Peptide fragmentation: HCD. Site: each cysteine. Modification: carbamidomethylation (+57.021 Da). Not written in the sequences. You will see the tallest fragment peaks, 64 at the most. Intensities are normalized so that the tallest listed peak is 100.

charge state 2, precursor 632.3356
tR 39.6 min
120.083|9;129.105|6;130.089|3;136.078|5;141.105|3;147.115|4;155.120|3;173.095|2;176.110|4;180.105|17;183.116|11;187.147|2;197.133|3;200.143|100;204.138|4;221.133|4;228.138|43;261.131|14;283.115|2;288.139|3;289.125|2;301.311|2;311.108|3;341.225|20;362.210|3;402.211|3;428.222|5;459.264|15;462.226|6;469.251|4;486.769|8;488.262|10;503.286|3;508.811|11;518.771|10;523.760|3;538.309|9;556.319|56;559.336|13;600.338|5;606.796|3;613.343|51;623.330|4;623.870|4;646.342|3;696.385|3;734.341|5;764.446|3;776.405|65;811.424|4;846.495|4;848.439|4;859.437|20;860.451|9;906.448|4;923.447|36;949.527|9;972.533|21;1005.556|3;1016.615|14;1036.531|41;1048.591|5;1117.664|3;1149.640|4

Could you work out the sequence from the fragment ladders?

At charge 2+, a precursor m/z of 632.3356 gives a neutral mass of 1262.657 Da.

The y ions, taken from the C-terminus, build up from water plus a proton (19.018):
y1 147.115: +128.097 = K
y2 204.138: +57.023 = G
y4 362.210: +158.072 = a gap that could be A + S, or G + T
y5 459.264: +97.054 = P
y6 556.319: +97.055 = P
y7 613.343: +57.024 = G
y8 776.405: +163.062 = Y
y? 1149.640: +373.235 = a gap (residues unknown)
MH+ minus the last y ion: 114.02 = N

b series, read from the N-terminus, starting from a proton (1.007):
b2 228.138: +227.131 = a gap that could be A + R, or L/I + N, or Q + V
b3 341.225: +113.087 = L/I

From b 228.138, y 1149.640 and the neutral mass: 113.11 = L/I
From b 341.225, y 776.405 and the neutral mass: 147.04 = F

Sequence with mass gaps: NLLFYGPP{158.072}GK. Mass does not tell L from I, so L stands for either.

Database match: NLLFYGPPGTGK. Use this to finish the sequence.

Gap 158.072 -> GT (158.069)
Total: 1262.666 Da calculated, 1262.657 Da from the precursor.

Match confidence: near certain
Peak assignments: F immonium 120.083 | y1-18 129.105 | y1-17 130.089 | Y immonium 136.078 | y1 147.115 | a2 200.143 | y2 204.138 | b2 228.138 | b3 341.225 | y4 362.210 | y5 459.264 | y6-18 538.309 | y6 556.319 | y7 613.343 | y8 776.405 | y9-17 906.448 | y11 1149.640